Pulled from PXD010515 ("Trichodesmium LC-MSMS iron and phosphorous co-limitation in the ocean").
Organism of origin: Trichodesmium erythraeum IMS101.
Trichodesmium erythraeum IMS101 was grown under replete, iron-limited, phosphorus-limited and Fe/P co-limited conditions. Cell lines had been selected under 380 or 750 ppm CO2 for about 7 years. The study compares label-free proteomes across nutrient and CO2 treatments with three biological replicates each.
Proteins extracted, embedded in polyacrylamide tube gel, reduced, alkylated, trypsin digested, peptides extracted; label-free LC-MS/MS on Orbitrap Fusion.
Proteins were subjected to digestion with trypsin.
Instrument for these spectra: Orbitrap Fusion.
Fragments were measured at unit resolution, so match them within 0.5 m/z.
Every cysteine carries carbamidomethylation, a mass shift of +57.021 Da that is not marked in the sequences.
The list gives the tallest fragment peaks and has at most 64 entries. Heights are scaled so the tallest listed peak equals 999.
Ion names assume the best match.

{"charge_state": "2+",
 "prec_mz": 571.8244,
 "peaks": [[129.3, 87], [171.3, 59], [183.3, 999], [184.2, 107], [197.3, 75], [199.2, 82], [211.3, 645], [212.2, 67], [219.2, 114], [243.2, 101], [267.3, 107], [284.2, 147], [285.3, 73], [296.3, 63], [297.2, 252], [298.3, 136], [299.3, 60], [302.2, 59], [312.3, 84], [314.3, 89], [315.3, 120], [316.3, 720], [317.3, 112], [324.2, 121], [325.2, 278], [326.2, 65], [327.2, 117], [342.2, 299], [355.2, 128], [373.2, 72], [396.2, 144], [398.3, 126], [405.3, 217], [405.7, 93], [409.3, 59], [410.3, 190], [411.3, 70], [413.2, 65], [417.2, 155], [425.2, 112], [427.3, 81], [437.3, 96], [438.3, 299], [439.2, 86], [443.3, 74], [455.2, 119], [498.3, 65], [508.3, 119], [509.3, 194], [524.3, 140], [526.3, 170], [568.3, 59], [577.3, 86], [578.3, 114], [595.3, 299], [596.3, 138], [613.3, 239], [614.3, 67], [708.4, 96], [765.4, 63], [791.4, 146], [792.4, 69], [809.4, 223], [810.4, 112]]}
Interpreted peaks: 219.2 is y2, 243.2 is b3, 314.3 is a4, 316.3 is y3, 324.2 is b4-H2O, 325.2 is b4-NH3, 342.2 is b4, 417.2 is y4, 427.3 is a5, 437.3 is b5-H2O, 438.3 is b5-NH3, 439.2 is b5-NH3 isotope, 455.2 is b5, 498.3 is a6, 508.3 is b6-H2O, 509.3 is b6-NH3, 526.3 is b6, 595.3 is b7-H2O, 613.3 is b7, 614.3 is b7 isotope, 708.4 is b8-H2O, 809.4 is b9-H2O
Call: QGGVIASITPIS [99%]
Chemical formula: C50H87N13O17
Calculated monoisotopic mass: 1141.6343 Da
Share of listed intensity explained: 41%
Bond coverage: 8 of 11
Protein match: Phycobilisome linker polypeptide (Tery_4104, Q10XB2)
Taxon: Trichodesmium erythraeum
Observed mass: 1141.634 Da